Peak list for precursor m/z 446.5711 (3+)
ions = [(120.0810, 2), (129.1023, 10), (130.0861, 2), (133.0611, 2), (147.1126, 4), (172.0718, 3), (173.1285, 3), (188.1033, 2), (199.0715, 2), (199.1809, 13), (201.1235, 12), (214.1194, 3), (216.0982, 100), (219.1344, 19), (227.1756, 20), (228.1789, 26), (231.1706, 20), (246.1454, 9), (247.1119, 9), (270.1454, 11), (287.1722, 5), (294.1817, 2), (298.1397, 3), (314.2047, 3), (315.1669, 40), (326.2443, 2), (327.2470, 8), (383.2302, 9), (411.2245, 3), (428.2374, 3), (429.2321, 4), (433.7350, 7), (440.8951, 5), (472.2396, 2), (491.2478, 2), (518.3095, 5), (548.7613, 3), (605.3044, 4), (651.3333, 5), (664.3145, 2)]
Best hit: KLDDSKDELFK
ID confidence: 0.90
Elemental formula: C59H96N14O21 | Monoisotopic mass: 1336.6874 Da | Precursor mass error: +3.0 ppm | Matched intensity: 13% | Cleavages seen: 7 of 10 | Precursor neutral mass: 1336.691 Da | Stretches of unproven order: S5-K6, D7-L9
Fragment matches: 120.0810 immonium F | 129.1023 y1-H2O | 130.0861 y1-NH3 | 147.1126 y1 | 294.1817 y2 | 433.7350 y7²⁺ | 440.8951 prec-NH3³⁺ | 472.2396 b4 | 491.2478 y8²⁺ | 548.7613 y9²⁺ | 605.3044 y10²⁺ | 651.3333 y5

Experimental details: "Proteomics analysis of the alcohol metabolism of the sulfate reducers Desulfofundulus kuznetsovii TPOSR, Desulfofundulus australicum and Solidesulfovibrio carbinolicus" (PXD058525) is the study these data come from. Experimental condition: organism: Desulfofundulus kuznetsovii; strain: TPOSR; material: cells; genotype: wild type; treatment: electron donor: butanol; dose: 5 mM; medium: sulfate basal medium with cobalt and vitamin B12; time: mid-exponential phase; setting: 55 °C. Protease for the digest: trypsin. Fragmentation was carried out by HCD, with Orbitrap Exploris 480 as the instrument.